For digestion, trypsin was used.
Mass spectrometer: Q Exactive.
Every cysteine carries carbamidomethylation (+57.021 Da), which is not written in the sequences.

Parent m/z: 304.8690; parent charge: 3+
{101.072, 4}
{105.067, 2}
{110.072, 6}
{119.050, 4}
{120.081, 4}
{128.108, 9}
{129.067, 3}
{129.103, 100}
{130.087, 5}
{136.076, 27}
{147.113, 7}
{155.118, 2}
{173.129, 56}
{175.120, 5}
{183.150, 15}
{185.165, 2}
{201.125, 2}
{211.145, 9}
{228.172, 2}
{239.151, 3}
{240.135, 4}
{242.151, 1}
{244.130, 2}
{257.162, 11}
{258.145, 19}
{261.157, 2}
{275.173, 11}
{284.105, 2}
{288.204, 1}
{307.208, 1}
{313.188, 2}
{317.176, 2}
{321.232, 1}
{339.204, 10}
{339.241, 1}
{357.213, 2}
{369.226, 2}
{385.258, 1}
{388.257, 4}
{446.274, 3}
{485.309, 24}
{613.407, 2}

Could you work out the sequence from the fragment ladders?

The 3+ precursor ion, m/z 304.8690, has neutral mass 911.585 Da.

Start at 19.018 (water plus a proton) and follow the y series from the C-terminus:
y1 147.113: +128.095 = K
y2 275.173: +128.060 = Q
y3 388.257: +113.084 = L/I
y4 485.309: +97.052 = P
y5 613.407: +128.098 = K
End of the y ladder to MH+: 299.19 = residues not identified by this step

These singly charged ions give only part of the sequence: [299.19]KPLQK. I and L are not distinguished.

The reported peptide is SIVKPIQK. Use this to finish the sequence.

299.19 Da is SIV, whose residues add up to 299.185.
Whole peptide: calculated 911.580 Da, measured 911.585.

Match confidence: secure, 99%
Peaks accounted for:
* 101.072 = imm. Q
* 129.103 = y1-H2O
* 130.087 = y1-NH3
* 147.113 = y1
* 173.129 = a2
* 201.125 = b2
* 257.162 = y2-H2O
* 258.145 = y2-NH3
* 275.173 = y2
* 307.208 = y5^2+
* 339.204 = int(PIQ)
* 339.241 = int(KPI)
* 388.257 = y3
* 485.309 = y4
* 613.407 = y5